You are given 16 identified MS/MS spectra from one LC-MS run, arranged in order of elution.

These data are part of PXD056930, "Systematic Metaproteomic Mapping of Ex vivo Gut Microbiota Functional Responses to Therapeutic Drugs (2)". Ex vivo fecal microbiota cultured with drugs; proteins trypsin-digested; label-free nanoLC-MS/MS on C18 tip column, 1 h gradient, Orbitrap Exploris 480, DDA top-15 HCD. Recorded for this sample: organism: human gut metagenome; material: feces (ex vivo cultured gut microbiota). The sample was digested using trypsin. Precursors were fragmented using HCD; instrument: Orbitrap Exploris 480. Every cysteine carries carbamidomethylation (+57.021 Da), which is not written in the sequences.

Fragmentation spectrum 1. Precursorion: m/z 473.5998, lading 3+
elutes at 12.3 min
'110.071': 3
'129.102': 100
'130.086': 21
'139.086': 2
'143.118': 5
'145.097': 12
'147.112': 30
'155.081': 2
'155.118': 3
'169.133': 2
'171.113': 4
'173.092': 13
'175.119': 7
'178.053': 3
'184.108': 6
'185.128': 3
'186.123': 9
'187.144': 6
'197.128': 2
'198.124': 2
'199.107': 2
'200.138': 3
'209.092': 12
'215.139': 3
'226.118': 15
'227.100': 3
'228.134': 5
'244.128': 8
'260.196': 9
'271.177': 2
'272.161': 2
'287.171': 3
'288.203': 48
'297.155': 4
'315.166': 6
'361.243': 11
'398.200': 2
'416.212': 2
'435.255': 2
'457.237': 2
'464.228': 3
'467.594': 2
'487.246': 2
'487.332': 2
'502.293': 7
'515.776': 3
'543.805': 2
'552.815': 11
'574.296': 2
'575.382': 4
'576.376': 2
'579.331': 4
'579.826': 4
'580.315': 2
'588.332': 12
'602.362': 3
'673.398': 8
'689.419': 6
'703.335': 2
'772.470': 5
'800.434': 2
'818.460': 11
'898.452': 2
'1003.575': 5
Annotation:
y1 +K 147.112
y2 +I 260.196
y3 +T 361.243
y6 +NTI 689.419
y7 +E 818.460
y9 +GK 1003.575
y9^2 502.293
y10^2 +T 552.815
y11^2 +A 588.332
y12^3 +K 435.255
b2 +DK 244.128
b3 +A 315.166
b4 +T 416.212
y1-H2O 129.102
y1-NH3 130.086
y10-H2O^2 543.805
y11-H2O^2 579.331
y11-NH3^2 579.826
b2-H2O 226.118
b2-NH3 227.100
b3-H2O 297.155
b4-H2O 398.200
b9-H2O^2 464.228
a3 287.171
precursor-H2O^3 467.594
Leading candidate: DKATGKENTITIK (prob. 0.99)

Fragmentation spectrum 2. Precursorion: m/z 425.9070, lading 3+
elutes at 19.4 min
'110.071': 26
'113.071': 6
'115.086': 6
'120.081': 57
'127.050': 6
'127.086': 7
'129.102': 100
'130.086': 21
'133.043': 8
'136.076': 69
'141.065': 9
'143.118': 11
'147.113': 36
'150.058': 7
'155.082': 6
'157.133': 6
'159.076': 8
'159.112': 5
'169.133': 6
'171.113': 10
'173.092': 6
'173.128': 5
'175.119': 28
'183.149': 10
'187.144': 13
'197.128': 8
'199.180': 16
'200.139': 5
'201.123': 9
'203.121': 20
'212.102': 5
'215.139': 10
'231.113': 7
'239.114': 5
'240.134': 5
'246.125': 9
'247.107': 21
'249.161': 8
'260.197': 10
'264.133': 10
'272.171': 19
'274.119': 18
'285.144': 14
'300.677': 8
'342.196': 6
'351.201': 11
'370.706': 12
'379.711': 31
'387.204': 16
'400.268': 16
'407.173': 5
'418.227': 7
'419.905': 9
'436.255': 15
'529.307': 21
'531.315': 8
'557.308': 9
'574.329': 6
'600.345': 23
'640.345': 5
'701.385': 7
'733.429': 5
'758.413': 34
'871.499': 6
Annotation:
y1 +R 175.119
y2 +P 272.171
y3 +K 400.268
y4 +E 529.307
y5 +A 600.345
y5^2 300.677
y6 +T 701.385
y6^2 351.201
y7 +G 758.413
y7^2 379.711
y8 +I 871.499
y8^2 436.255
y10^2 +YI 574.329
y6-H2O^2 342.196
y7-H2O^2 370.706
b2-H2O 274.119
b3-H2O 387.204
b5-H2O 557.308
a2 264.133
precursor-H2O^3 419.905
immonium Y 136.076
Leading candidate: QYIIGTAEKPR (prob. 0.99)

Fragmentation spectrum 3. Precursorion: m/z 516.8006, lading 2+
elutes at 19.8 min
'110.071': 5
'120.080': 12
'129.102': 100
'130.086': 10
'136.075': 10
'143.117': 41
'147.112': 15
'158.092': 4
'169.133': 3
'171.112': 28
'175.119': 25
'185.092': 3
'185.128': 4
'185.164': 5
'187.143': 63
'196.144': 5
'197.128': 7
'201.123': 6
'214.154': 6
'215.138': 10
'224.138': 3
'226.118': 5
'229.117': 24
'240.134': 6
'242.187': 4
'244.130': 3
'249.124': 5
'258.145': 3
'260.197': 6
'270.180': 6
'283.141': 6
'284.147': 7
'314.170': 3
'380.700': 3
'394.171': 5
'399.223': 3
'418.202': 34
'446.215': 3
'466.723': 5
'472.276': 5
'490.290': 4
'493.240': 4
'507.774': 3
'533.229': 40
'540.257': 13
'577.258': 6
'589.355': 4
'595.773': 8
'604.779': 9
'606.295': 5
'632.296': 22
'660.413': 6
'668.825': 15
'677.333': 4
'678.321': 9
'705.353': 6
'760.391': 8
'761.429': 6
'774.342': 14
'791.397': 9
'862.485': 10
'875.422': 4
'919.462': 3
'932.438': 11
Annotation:
y1 +K 147.112
y2 +I 260.197
y4 +ET 490.290
y5 +V 589.355
y7 +TA 761.429
y8 +T 862.485
b2 +AV 171.112
y1-H2O 129.102
y1-NH3 130.086
y2-H2O 242.187
y4-H2O 472.276
a2 143.117
Leading candidate: AVTTAVETIK (prob. 0.99)
Probable co-eluting peptide: TLKEFGDKVDGADR, 3+, precursor 517.60. Ions: y1 175.119, b2 215.138, y4 418.202, y5 533.229, y6 632.296, y7 760.391, y8 875.422, y9 932.438

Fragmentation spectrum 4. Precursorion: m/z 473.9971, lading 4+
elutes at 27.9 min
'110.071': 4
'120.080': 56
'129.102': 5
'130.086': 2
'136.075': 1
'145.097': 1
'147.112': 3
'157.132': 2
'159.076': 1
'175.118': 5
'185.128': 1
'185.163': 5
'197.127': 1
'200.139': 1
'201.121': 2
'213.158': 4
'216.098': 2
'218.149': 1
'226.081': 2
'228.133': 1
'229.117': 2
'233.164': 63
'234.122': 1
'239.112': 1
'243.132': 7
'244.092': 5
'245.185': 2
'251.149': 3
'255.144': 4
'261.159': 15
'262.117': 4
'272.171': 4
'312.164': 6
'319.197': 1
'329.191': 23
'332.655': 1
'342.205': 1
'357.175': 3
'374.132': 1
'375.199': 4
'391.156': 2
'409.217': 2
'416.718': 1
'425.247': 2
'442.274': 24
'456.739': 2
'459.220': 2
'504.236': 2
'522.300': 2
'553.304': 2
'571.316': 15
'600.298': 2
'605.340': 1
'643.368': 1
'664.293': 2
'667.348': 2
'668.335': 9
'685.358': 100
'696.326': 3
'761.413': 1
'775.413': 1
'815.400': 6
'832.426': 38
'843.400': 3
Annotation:
y1 +K 147.112
y2 +A 218.149
y3 +T 319.197
y7 775.413
y8^2 +H 456.739
y11^2 +DAT 600.298
b2 +LH 251.149
b4 +TG 409.217
b5 +L 522.300
y1-H2O 129.102
y1-NH3 130.086
y2-H2O 200.139
y2-NH3 201.121
b6-H2O 605.340
immonium H 110.071
Leading candidate: LHTGLTADATHLDIDTAK (prob. 0.90)

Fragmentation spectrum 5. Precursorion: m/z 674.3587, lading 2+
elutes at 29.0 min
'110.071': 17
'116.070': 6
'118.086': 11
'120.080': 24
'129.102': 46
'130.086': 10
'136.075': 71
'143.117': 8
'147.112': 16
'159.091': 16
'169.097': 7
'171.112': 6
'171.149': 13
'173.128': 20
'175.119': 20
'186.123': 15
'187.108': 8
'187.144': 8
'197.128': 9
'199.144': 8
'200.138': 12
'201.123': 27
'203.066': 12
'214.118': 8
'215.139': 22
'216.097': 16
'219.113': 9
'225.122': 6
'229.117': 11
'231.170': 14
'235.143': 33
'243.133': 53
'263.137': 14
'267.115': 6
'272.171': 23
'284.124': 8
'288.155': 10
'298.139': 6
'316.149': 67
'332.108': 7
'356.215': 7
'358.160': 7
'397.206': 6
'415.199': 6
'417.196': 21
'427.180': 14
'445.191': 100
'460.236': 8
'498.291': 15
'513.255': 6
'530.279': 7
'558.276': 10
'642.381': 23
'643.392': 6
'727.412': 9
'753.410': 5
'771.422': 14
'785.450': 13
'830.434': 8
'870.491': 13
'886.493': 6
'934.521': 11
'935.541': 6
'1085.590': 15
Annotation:
y1 +K 147.112
y6 642.381
y7 +E 771.422
y8 +V 870.491
y10 +SQ 1085.590
b2 +VY 263.137
y1-H2O 129.102
y1-NH3 130.086
y7-H2O 753.410
a2 235.143
int. PAD 284.124
int. EPA 298.139
int. VEPA 397.206
immonium Y 136.075
Leading candidate: VYSQVEPADLVK (prob. 0.90)

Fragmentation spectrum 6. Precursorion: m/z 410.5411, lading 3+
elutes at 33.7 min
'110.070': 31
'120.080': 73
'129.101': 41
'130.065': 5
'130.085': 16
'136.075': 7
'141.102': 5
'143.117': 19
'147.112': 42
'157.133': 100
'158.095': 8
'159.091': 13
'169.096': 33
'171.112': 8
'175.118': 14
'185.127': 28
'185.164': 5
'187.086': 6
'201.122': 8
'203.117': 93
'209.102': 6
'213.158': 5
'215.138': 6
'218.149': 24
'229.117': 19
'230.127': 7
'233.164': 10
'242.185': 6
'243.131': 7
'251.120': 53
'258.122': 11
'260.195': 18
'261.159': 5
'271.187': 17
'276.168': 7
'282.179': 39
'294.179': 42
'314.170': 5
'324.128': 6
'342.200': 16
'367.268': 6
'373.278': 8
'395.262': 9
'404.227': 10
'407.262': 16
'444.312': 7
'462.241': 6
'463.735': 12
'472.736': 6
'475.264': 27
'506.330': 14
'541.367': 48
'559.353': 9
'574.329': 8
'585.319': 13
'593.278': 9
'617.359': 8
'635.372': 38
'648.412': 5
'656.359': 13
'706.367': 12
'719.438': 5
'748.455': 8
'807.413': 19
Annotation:
y1 +R 175.118
y3 +TW 462.241
y4 +M 593.278
y5 +L 706.367
y6 +T 807.413
y7^2 +H 472.736
y1-NH3 158.095
y7-H2O^2 463.735
immonium H 110.070
immonium W 159.091
Leading candidate: VDAHTLMTWR (prob. 0.90)
Probable co-eluting peptide: KLIDDAVAWAK, 3+, precursor 410.57. Ions: y1 147.112, y2 218.149, b2 242.185, y3 404.227, y4 475.264, y5 574.329, b5 585.319, b6 656.359

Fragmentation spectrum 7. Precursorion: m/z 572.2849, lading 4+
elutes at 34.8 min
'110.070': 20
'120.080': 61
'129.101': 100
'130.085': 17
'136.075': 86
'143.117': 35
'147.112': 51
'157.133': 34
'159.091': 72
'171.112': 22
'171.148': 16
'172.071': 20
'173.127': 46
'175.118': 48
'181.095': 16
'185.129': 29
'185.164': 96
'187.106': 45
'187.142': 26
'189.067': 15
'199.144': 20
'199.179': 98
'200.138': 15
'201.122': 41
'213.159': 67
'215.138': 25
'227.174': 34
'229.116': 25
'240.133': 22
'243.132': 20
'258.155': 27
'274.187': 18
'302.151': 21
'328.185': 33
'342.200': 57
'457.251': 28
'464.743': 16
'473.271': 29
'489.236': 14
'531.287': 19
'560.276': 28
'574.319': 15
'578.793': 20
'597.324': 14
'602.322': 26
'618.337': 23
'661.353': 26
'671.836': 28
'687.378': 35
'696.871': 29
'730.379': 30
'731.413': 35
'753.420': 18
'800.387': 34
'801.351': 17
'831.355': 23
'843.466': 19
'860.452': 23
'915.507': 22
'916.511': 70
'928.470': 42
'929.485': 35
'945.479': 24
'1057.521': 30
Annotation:
y1 +R 175.118
y4 +NPA 457.251
y7 +LDD 800.387
y8 +K 928.470
y8^2 464.743
y9 +E 1057.521
y10^2 +V 578.793
y11^2 +W 671.836
b7 831.355
immonium W 159.091
Leading candidate: CKINEEGIWVEKLDDNPAR (prob. 0.90)
Probable co-eluting peptide: LIDILTPTQK, 2+, precursor 571.35. Ions: y1 147.112, b2 227.174, b3 342.200, y4 473.271, y5 574.319, y8 915.507

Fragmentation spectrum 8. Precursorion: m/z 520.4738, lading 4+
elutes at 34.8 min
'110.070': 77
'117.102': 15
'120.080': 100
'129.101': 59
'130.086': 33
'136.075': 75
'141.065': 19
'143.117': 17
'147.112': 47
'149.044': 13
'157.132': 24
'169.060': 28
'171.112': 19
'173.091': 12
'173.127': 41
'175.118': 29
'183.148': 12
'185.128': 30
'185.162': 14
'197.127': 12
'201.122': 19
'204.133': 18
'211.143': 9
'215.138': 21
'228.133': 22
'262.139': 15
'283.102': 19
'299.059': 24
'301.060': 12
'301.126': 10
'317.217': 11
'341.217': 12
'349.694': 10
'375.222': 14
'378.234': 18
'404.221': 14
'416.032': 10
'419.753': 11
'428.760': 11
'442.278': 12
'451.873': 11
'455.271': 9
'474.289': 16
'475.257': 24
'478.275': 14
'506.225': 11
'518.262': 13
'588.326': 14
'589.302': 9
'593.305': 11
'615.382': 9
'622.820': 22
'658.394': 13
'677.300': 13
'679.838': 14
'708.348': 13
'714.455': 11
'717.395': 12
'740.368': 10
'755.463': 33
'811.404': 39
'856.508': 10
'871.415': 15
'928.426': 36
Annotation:
y1 +K 147.112
y2 +D 262.139
y3 +L 375.222
y4 +V 474.289
y6^2 +SH 349.694
y11^2 677.300
y11^3 451.873
y12^3 +Y 506.225
y1-H2O 129.101
y1-NH3 130.086
b2-H2O 169.060
b3-H2O 283.102
immonium H 110.070
immonium F 120.080
immonium Y 136.075
Leading candidate: EGNDFYHEMEESHVLDK (prob. 0.90)
Probable co-eluting peptide: KPIIYVQELATGAR, 3+, precursor 520.30. Ions: y1 175.118, y4 404.221, y5 475.257, b5 615.382, b6 714.455

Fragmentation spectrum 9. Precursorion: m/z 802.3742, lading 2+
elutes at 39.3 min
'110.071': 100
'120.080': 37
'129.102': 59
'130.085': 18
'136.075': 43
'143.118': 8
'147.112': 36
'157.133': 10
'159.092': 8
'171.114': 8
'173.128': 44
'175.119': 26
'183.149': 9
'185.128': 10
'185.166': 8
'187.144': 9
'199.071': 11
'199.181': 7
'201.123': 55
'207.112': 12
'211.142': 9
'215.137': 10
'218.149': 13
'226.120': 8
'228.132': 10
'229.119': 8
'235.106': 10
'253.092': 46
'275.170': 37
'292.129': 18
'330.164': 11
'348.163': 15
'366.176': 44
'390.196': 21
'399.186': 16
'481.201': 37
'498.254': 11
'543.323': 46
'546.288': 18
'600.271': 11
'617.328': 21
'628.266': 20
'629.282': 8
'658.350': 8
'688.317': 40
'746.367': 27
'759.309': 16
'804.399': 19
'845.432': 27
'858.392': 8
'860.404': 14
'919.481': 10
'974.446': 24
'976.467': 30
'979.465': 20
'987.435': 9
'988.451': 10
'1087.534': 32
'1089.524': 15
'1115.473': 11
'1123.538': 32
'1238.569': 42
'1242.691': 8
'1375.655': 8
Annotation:
y1 +K 147.112
y2 +A 218.149
y3 +G 275.170
y4 +D 390.196
y6 +GV 546.288
y7 +A 617.328
y8 +E 746.367
y9 +V 845.432
y10 +M 976.467
y11 +F 1123.538
y12 +D 1238.569
y13^2 +H 688.317
b2 +DI 229.119
b3 +H 366.176
b4 +D 481.201
b5 +F 628.266
b6 +M 759.309
b7 +V 858.392
b8 +E 987.435
b10 +AG 1115.473
y1-H2O 129.102
y1-NH3 130.085
b3-H2O 348.163
a2 201.123
a5 600.271
int. AGV 228.132
int. HD 253.092
immonium H 110.071
immonium F 120.080
Leading candidate: DIHDFMVEAGVDGAK (prob. 0.99)

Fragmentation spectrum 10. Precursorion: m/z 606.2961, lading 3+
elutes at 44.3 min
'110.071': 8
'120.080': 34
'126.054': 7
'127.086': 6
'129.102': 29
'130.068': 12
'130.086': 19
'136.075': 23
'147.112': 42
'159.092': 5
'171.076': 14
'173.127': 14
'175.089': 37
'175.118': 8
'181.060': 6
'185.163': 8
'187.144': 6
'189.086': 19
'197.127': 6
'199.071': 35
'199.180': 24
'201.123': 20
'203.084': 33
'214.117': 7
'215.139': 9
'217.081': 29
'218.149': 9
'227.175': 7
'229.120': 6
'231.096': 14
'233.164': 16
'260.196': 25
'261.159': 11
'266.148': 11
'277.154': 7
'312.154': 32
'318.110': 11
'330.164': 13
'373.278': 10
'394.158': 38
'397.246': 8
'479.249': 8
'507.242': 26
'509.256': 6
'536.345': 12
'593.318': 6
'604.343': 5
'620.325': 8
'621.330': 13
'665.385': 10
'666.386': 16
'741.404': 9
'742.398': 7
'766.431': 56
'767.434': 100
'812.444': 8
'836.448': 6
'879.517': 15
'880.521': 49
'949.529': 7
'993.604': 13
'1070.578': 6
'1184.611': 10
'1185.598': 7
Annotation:
y1 +K 147.112
y2 +A 218.149
y6 604.343
y7 +H 741.404
y8 +A 812.444
y12 1184.611
b2 +MA 203.084
y1-H2O 129.102
y1-NH3 130.086
y2-NH3 201.123
a2 175.089
immonium H 110.071
Leading candidate: MAMADIDGSLAHAAMLAK (prob. 0.90)

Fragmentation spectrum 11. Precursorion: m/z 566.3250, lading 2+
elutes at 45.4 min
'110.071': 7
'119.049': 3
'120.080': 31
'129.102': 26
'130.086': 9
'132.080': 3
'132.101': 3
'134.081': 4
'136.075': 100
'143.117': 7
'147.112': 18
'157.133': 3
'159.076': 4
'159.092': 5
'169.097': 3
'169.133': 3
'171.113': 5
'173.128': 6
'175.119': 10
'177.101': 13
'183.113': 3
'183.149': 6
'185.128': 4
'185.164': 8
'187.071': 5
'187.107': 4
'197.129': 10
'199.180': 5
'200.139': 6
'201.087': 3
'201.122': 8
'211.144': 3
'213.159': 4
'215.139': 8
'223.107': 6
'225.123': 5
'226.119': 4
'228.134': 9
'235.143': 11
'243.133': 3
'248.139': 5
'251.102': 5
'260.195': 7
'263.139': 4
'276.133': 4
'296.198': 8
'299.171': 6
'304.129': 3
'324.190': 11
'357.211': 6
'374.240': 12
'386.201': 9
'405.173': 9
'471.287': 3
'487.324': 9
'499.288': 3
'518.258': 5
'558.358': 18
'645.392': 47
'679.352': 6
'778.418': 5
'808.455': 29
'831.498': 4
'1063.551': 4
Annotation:
y1 +K 147.112
y2 +I 260.195
y3 +N 374.240
y4 +L 487.324
y5 +A 558.358
y6 +S 645.392
y7 +Y 808.455
b2 +(-17.03)-QL 225.123
b3 +V 324.190
y1-H2O 129.102
y1-NH3 130.086
y3-NH3 357.211
a2 197.129
a3 296.198
int. AL-CO 157.133
int. SA 159.076
int. AL 185.128
int. LV-CO 185.164
int. LN-CO 200.139
int. LV 213.159
int. YS-CO 223.107
int. LN 228.134
int. VY-CO 235.143
int. YS 251.102
int. VY 263.139
int. ALN 299.171
int. SALN 386.201
immonium Y 136.075
Leading candidate: (-17.03)-QLVYSALNIK (prob. 0.99)

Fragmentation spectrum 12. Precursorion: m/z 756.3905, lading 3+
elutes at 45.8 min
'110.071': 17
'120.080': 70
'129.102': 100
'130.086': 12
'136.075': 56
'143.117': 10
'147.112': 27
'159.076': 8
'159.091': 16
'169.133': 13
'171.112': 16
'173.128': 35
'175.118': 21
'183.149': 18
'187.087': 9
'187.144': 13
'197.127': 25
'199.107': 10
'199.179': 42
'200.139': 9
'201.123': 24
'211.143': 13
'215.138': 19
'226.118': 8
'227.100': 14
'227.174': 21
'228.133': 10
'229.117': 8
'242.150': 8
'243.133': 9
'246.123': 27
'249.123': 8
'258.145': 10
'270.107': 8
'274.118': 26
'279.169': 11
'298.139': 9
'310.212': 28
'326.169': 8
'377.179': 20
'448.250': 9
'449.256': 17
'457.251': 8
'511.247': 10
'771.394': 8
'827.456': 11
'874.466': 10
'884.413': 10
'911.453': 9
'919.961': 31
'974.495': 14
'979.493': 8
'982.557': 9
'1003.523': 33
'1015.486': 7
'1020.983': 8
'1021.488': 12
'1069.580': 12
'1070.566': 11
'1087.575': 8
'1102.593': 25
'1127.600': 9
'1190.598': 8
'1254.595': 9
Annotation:
y1 +R 175.118
y8 982.557
y13^2 771.394
y16^2 +PEA 919.961
y18^2 +SD 1020.983
b2 +IL 227.174
y16-NH3^2 911.453
a2 199.179
int. PEA 298.139
immonium F 120.080
immonium Y 136.075
y18^2 M+1 1021.488
Leading candidate: ILSDPEASDNDKYVALTFLR (prob. 0.90)

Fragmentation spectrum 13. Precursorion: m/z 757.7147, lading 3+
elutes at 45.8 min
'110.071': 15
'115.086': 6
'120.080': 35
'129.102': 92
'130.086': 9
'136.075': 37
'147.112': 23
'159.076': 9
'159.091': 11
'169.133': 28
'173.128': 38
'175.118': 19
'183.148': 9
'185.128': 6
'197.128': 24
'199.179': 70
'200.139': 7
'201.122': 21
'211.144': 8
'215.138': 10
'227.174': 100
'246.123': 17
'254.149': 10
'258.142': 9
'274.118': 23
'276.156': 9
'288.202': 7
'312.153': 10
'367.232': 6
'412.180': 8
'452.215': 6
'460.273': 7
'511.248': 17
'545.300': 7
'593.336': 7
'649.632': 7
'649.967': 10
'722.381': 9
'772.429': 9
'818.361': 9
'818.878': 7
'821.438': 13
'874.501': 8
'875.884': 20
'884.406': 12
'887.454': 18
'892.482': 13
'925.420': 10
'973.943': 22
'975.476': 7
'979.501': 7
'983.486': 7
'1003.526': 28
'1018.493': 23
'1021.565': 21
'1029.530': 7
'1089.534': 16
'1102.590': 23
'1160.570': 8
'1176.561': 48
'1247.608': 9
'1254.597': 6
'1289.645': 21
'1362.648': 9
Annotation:
y1 +R 175.118
y5 593.336
y6 +E 722.381
y7 +V 821.438
y8 +A 892.482
y9 +H 1029.530
y10 +M 1160.570
y11 +S 1247.608
b2 +IL 227.174
b13-NH3 1362.648
a2 199.179
int. PVD 312.153
immonium H 110.071
immonium F 120.080
Leading candidate: ILVPVDGSENSMHAVEFIASR (prob. 0.90)

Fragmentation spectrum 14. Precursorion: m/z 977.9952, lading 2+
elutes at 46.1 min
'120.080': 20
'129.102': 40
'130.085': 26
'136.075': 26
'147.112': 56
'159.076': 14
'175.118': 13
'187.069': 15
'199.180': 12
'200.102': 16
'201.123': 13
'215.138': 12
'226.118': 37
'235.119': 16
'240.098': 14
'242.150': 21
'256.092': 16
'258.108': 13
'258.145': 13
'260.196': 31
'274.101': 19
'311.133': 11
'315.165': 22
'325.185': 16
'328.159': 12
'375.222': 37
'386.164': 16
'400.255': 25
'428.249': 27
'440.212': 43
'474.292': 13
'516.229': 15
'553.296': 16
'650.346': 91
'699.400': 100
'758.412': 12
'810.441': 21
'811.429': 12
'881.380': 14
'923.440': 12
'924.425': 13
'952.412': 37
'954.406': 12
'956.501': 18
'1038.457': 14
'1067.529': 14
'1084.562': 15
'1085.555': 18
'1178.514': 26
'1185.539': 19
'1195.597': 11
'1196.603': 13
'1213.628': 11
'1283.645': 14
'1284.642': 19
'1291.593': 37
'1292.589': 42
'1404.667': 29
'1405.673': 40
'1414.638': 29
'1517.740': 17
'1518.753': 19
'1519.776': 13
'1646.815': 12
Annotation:
y1 +K 147.112
y5 553.296
y6 +P 650.346
y9 +ASD 923.440
y10 +D 1038.457
y11 +F 1185.539
y13 +TQ 1414.638
b3 +SGI 258.145
b4 +G 315.165
b5 +L 428.249
y1-H2O 129.102
y1-NH3 130.085
b11-H2O 1085.555
a5 400.255
immonium F 120.080
Leading candidate: SGIGLITQFDASDPGFTTK (prob. 0.99)
Probable co-eluting peptide: DASLEMPHAPEILLQAQQEQPQVDIK, 3+, precursor 976.83. Ions: b2 187.069, y2 260.196, b3 274.101, y3 375.222, y4 474.292, b5 516.229, y6 699.400, b8 881.380, b9 952.412, y8 956.501, y9 1084.562, b11 1178.514, y11 1283.645, b12 1291.593, b13 1404.667

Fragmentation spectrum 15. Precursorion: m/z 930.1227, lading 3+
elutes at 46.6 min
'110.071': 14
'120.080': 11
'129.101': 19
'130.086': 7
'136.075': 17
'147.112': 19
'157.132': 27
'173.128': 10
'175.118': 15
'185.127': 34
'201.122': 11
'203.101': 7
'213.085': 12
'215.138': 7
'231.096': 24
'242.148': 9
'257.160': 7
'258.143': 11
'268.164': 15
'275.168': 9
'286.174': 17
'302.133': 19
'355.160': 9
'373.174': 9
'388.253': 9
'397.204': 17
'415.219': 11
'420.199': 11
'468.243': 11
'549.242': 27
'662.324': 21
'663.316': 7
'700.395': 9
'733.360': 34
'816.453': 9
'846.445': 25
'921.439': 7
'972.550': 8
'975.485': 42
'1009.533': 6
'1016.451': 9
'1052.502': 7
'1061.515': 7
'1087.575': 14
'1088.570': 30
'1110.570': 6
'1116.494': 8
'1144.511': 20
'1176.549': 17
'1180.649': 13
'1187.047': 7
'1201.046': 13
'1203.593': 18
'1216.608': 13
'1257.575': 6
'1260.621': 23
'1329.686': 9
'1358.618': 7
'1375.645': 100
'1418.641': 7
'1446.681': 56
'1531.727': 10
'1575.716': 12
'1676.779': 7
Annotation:
y1 +K 147.112
y2 +Q 275.168
y3 +L 388.253
y9 1009.533
y10 +T 1110.570
b9 1061.515
b10 +D 1176.549
b12 +LE 1418.641
b20^2 1144.511
b21^2 +I 1201.046
b22^2 +L 1257.575
y1-H2O 129.101
y1-NH3 130.086
y2-H2O 257.160
y2-NH3 258.143
immonium H 110.071
immonium Y 136.075
Leading candidate: IVRPETSYDDLEEMTHNAEGILQK (prob. 0.90)
Probable co-eluting peptide: ALTEANGDIELAIENMR, 2+, precursor 930.46. Ions: y1 175.118, b2 185.127, b3 286.174, y3 420.199, y4 549.242, y5 662.324, y6 733.360, y7 846.445, y8 975.485, y9 1088.570, y10 1203.593, y11 1260.621

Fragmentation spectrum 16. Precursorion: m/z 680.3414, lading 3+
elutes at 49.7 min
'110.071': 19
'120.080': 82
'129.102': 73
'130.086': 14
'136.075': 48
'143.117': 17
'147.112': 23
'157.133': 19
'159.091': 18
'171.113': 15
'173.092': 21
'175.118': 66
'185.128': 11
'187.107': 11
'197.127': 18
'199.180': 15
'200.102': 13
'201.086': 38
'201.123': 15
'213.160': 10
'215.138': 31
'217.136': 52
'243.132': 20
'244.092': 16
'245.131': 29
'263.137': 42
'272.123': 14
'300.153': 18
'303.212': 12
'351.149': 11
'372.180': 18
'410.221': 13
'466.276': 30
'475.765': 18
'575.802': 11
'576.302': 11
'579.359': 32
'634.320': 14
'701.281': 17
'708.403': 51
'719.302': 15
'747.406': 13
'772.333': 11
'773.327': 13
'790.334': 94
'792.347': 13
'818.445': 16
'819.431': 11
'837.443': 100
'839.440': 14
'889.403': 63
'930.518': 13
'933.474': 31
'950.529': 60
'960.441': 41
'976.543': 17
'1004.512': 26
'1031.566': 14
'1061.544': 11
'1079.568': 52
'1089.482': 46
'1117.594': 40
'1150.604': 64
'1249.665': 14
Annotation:
y1 +R 175.118
y2 +K 303.212
y3 +Y 466.276
y4 +L 579.359
y5 +E 708.403
y6 +E 837.443
y7 +L 950.529
y7^2 475.765
y8 +E 1079.568
y9 +A 1150.604
y9^2 575.802
y10 +V 1249.665
b7 719.302
b8 +A 790.334
b9 +V 889.403
b10 +A 960.441
b11 +E 1089.482
y6-H2O 819.431
y6-H2O^2 410.221
b3-H2O^2 120.080
b7-H2O^2 351.149
b8-H2O 772.333
int. AV-CO 143.117
int. AV 171.113
int. AE-CO 173.092
int. AE 201.086
int. EL-CO 215.138
int. EL 243.132
int. GAD 244.092
int. VAE 300.153
immonium Y 136.075
y9^2 M+1 576.302
Leading candidate: KGADMESAVAELEELYKR (prob. 0.99)